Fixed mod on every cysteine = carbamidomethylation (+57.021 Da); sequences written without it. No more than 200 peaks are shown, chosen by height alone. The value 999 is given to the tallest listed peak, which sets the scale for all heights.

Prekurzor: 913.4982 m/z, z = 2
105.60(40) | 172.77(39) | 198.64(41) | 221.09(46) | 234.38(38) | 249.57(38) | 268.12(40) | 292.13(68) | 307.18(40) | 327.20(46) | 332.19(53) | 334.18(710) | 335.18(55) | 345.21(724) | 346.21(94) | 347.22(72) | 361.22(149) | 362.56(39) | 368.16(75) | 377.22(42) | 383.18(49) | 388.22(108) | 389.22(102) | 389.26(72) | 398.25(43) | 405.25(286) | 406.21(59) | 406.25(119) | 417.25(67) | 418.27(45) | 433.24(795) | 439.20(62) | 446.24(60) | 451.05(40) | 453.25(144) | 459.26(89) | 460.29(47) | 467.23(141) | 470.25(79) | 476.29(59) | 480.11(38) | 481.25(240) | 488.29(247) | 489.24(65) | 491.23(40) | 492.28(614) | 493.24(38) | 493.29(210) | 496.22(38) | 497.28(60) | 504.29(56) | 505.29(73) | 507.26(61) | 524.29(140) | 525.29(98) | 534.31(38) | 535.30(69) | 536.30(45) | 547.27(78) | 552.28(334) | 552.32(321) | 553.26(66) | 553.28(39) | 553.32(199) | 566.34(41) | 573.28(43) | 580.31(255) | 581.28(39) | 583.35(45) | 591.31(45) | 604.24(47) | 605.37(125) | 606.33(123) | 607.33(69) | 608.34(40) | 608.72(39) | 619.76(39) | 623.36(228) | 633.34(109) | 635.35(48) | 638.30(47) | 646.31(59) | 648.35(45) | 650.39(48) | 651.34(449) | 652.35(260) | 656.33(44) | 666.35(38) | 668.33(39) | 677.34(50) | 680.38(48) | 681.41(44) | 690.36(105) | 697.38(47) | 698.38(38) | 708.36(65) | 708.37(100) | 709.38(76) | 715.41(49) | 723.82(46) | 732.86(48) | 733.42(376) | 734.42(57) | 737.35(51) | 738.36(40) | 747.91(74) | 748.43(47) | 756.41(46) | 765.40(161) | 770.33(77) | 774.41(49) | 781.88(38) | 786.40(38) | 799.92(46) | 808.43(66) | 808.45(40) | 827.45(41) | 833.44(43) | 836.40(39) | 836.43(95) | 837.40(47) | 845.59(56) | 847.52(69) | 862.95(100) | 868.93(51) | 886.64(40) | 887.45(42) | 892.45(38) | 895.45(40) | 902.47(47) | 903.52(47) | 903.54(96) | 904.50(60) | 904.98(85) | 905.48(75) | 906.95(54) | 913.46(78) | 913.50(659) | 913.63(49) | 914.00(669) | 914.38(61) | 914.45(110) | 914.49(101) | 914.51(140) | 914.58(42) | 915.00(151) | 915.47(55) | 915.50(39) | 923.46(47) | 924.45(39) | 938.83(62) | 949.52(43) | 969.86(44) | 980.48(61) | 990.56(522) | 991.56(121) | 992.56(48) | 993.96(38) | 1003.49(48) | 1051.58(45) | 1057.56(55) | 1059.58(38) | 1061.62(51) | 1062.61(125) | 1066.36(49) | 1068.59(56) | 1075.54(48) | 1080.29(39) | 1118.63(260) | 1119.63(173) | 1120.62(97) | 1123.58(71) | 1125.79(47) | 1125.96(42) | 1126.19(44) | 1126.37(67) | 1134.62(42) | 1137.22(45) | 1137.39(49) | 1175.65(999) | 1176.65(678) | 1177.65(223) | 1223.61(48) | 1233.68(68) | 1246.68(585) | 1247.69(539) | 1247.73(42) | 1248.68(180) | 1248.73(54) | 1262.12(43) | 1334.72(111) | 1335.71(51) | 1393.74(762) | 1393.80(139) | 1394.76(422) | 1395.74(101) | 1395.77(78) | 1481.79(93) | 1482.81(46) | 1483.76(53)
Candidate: YGLVFAGGASGLQIFPTK
Confidence: 0.99
Formula: C87H132N20O23; Calculated monoisotopic mass: 1824.9774 Da; Cleavages seen: 13 of 17; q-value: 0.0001; Protein: Nuclear pore complex protein Nup214 (NUP214, P35658); Position in protein: 48-65; Measured neutral mass: 1824.982 Da; Stretches of unproven order: Y1-L3, P16-K18
Peak annotations: 327.20 -> y3-H2O | 334.18 -> b3 | 335.18 -> b3+i | 345.21 -> y3 | 346.21 -> y3+i | 389.22 -> internal QIF | 405.25 -> a4 | 417.25 -> internal GLVF | 433.24 -> b4 | 492.28 -> y4 | 493.29 -> y4+i | 552.32 -> a5 | 553.32 -> a5+i | 580.31 -> b5 | 605.37 -> y5 | 623.36 -> a6 | 633.34 -> b6-H2O | 651.34 -> b6 | 652.35 -> b6+i | 690.36 -> b7-H2O | 697.38 -> y14^2 | 708.37 -> b7 | 715.41 -> y6-H2O | 733.42 -> y6 | 765.40 -> b8 | 808.43 -> a9 | 836.43 -> b9 | 903.54 -> y8 | 904.50 -> precursor-H2O^2 | 904.98 -> precursor-NH3^2 | 905.48 -> precursor-NH3^2+i | 913.50 -> precursor^2 | 914.00 -> precursor^2+i | 914.49 -> precursor^2+2i | 915.00 -> precursor^2+3i | 923.46 -> b10 | 980.48 -> b11 | 990.56 -> y9 | 991.56 -> y9+i | 992.56 -> y9+2i | 1061.62 -> y10 | 1075.54 -> b12-H2O | 1118.63 -> y11 | 1119.63 -> y11+i | 1120.62 -> y11+2i | 1175.65 -> y12 | 1176.65 -> y12+i | 1177.65 -> y12+2i | 1246.68 -> y13 | 1247.69 -> y13+i | 1248.68 -> y13+2i | 1334.72 -> b14 | 1393.74 -> y14 | 1394.76 -> y14+i | 1481.79 -> b15

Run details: This one is from Homo sapiens. Recorded for this sample: strain: FreeStyle 293-F; material: cells; treatment: GIP (1-42); dose: 1 µM; time: 10 min. The protease used was trypsin.